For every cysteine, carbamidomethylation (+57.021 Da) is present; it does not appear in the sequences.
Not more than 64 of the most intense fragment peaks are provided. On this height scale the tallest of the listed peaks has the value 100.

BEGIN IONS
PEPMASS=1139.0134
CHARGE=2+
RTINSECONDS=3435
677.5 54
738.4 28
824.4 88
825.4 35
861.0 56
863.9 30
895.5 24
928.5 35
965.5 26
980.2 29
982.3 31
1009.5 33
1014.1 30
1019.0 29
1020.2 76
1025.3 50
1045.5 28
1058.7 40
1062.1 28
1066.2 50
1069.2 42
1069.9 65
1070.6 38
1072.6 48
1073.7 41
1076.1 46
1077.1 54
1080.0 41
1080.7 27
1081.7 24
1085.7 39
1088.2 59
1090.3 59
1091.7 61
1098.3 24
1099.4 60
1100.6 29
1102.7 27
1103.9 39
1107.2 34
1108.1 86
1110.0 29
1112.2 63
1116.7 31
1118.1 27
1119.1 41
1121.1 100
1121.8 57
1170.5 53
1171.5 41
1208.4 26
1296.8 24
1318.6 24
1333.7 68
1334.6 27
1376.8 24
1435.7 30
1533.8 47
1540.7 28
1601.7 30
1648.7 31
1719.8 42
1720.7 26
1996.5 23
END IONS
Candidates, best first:
  DLNSQADSLM[Dioxidation]TSSAFDTSQVK (prob. 90%)
Formula: C92H149N25O40S | Theoretical neutral mass: 2276.0114 Da | Precursor mass error: +0.4 ppm | Explained intensity: 24% | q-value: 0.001 | Neutral mass: 2276.012 Da
Peak identities:
677.5	y(6)
824.4	y(7)
895.5	y(8)
1170.5	y(11)
1333.7	y(12)
1533.8	y(14)
1648.7	y(15)
1719.8	y(16)
1025.3	y(19)^2
1208.4	b(11)
965.5	y(9)-NH3
825.4	y(7) isotope
1171.5	y(11) isotope
1334.6	y(12) isotope
1720.7	y(16) isotope

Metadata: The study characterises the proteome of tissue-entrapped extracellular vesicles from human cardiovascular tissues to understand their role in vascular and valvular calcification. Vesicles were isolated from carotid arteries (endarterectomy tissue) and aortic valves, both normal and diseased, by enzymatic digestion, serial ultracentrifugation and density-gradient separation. Experimental condition: organism: Homo sapiens; material: aortic valve tissue extracellular vesicles. Digestion of the proteins employed trypsin. Instrument and fragmentation method: Orbitrap Fusion Lumos, CID. The fragment scans are low resolution (about ±0.5 m/z).